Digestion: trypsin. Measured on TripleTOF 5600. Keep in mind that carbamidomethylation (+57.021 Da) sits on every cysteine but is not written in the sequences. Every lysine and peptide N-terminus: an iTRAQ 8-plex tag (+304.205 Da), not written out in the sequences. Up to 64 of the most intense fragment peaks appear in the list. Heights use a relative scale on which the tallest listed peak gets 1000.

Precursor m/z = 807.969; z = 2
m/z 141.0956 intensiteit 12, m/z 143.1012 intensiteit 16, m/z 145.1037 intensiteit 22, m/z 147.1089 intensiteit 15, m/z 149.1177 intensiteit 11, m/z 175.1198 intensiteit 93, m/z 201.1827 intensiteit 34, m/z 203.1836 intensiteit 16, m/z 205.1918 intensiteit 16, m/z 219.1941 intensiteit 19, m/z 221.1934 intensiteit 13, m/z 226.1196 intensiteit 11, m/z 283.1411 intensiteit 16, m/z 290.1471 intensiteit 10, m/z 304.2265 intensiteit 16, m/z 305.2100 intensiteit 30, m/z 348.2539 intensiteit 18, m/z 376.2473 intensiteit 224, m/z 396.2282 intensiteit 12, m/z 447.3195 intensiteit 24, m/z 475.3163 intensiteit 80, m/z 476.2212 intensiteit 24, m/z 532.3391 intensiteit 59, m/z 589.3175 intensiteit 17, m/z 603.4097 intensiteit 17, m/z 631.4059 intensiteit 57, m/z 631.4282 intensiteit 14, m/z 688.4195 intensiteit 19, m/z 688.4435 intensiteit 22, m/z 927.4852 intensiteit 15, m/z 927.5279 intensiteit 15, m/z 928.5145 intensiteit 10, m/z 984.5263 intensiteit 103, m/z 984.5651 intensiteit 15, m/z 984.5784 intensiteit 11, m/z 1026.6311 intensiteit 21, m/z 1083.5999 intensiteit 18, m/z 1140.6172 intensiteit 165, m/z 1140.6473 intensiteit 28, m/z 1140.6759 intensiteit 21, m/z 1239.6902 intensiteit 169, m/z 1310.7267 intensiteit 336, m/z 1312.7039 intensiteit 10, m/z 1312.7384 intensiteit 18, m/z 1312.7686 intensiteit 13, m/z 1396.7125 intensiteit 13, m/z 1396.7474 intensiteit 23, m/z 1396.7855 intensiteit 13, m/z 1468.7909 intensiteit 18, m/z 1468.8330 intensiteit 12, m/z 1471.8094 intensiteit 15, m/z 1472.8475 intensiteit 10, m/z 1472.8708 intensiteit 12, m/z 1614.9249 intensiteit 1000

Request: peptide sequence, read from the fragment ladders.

The 2+ precursor ion, m/z 807.969, has neutral mass 1613.923 Da.

Stepping through the y ions from the C-terminus, beginning from water plus a proton (19.018):
y1 175.1198: +156.1020 = R
y2 290.1471: +115.0273 = D
y3 476.2212: +186.0741 = W
y4 589.3175: +113.0963 = L/I
y(n) 984.5263: +395.2088 = residues not identified by this step
y(n) 1083.5999: +99.0736 = V
y(n) 1140.6172: +57.0173 = G
y(n) 1239.6902: +99.0730 = V
Subtract the last y ion from the whole peptide (MH+): 375.24 = A with the terminal +304.21

Beginning at a proton (1.007), read the b ions from the N-terminus:
b1 376.2473: +375.2400 = A with the terminal +304.21
b2 475.3163: +99.0690 = V
b3 532.3391: +57.0228 = G
b4 631.4059: +99.0668 = V
b5 688.4195: +57.0136 = G
b(n) 1026.6311: +338.2116 = residues not identified by this step

Partial sequence: AVGVG<gap 338.2116>LWDR. L stands for leucine or isoleucine, which have the same mass.

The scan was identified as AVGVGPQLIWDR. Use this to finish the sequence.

PQL accounts for the 338.2116 gap (calc. 338.195).
The peptide's calculated mass is 1613.920 Da.

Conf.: 99%
Identified fragments:
mz,ion
1614.9249,precursor
376.2473,b1
1239.6902,y11
1140.6172,y10
984.5263,y8
175.1198,y1
475.3163,b2
532.3391,b3
631.4059,b4
305.2100,whole tag
476.2212,y3
447.3195,a2
1026.6311,b8
688.4195,b5
348.2539,a1
1083.5999,y9
603.4097,a4
589.3175,y4
283.1411,GPQ internal
290.1471,y2